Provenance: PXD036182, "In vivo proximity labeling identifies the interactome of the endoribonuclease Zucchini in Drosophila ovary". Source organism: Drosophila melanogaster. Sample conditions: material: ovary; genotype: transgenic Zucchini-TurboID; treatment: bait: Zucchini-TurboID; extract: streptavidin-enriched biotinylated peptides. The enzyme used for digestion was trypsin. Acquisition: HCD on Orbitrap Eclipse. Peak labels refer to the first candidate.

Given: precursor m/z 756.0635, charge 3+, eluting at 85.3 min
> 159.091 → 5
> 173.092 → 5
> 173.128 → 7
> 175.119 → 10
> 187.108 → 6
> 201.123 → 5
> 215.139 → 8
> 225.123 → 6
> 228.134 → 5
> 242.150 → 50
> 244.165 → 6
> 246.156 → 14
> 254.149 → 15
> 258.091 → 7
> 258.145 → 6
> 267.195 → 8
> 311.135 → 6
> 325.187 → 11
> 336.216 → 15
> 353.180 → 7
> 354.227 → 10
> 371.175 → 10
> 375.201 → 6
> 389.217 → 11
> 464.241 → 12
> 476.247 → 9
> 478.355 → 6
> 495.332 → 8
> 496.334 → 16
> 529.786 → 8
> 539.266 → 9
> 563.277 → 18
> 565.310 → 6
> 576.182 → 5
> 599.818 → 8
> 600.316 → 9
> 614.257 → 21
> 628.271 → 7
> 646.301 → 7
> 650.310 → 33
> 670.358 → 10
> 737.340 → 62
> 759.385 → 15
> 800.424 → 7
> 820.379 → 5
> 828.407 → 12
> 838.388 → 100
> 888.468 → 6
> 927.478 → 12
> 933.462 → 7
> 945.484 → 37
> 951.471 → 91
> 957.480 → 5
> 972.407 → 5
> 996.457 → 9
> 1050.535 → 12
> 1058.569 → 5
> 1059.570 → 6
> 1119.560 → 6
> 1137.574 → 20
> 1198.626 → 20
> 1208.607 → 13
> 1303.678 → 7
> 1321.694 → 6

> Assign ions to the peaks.
175.119 [y1]; 246.156 [y2]; 375.201 [y3]; 476.247 [y4]; 563.277 [y5]; 650.310 [y6]; 737.340 [y7]; 838.388 [y8]; 951.471 [y9]; 1050.535 [y10]; 1137.574 [y11]; 1208.607 [y12]; 1321.694 [y13]; 242.150 [b2]; 389.217 [b3]; 646.301 [b5]; 759.385 [b6]; 945.484 [b8]; 1058.569 [b9]; 820.379 [y8-H2O]; 933.462 [y9-H2O]; 1119.560 [y11-H2O]; 1303.678 [y13-H2O]; 225.123 [b2-NH3]; 828.407 [b7-H2O]; 927.478 [b8-H2O]; 1198.626 [b11-H2O]; 173.128 [internal-IS-CO]; 187.108 [internal-SV]; 201.123 [internal-IS]; 215.139 [internal-LT]; 258.091 [internal-PC[+57.0215]]; 258.145 [internal-ASV]; 371.175 [internal-PC[+57.0215]I]; 670.358 [internal-PC[+57.0215]ISVI]; 1059.570 [b9 13C]

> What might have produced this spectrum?
IQFPC[+57.0215]ISVIASVLTSSSTEAR (0.99)

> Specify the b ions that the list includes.
b2, b3, b5, b6, b8 and b9.

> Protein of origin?
Checkpoint protein Hus1-like (Hus1-like, Q9VN60), residues 111 to 131.